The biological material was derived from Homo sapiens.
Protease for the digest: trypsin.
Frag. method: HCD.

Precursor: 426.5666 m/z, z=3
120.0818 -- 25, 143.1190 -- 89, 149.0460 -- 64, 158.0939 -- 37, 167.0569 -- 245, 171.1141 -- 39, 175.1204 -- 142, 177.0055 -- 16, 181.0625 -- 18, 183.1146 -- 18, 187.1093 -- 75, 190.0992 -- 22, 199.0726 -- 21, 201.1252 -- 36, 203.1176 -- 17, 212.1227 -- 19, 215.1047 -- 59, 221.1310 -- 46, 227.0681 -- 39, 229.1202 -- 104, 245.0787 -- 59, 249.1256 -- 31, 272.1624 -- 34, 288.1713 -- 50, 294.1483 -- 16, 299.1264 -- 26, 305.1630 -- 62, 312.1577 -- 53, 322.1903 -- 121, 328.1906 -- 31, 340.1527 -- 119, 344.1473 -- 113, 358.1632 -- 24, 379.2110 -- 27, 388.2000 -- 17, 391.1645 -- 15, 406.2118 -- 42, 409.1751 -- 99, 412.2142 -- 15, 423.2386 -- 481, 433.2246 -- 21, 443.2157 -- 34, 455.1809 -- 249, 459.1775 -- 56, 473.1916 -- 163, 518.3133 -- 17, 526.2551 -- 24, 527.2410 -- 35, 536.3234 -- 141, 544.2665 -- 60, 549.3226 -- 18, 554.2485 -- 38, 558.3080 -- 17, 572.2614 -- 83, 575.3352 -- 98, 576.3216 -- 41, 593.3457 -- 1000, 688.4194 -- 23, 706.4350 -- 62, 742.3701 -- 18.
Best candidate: EDLDVLGLTFR, probability 0.90
Mods: none
Elemental formula: C57H92N14O19
Precursor error: +9.1 ppm
Share of listed intensity explained: 82%
Neutral mass: 1276.678 Da
Residues whose order the peaks leave open: E1-D2
Identified fragments: 120.0818 is imm. F, 143.1190 is int LG-CO, 158.0939 is y1-NH3, 171.1141 is int LG, 175.1204 is y1, 187.1093 is int DV-CO, 201.1252 is int DL-CO, 203.1176 is y3-H2O++, 212.1227 is y3++, 215.1047 is int DV, 221.1310 is int TF-CO, 227.0681 is b2-H2O, 229.1202 is int DL, 245.0787 is b2, 249.1256 is int TF, 272.1624 is int GLT, 288.1713 is y5-H2O++, 305.1630 is y2-NH3, 322.1903 is y2, 328.1906 is int LDV, 340.1527 is b3-H2O, 344.1473 is int DLD, 358.1632 is b3, 406.2118 is y3-NH3, 423.2386 is y3, 443.2157 is int DLDV, 455.1809 is b4-H2O, 473.1916 is b4, 518.3133 is y4-H2O, 536.3234 is y4, 544.2665 is a5, 554.2485 is b5-H2O, 572.2614 is b5, 575.3352 is y5-H2O, 576.3216 is y5-NH3, 593.3457 is y5, 688.4194 is y6-H2O, 706.4350 is y6, 742.3701 is b7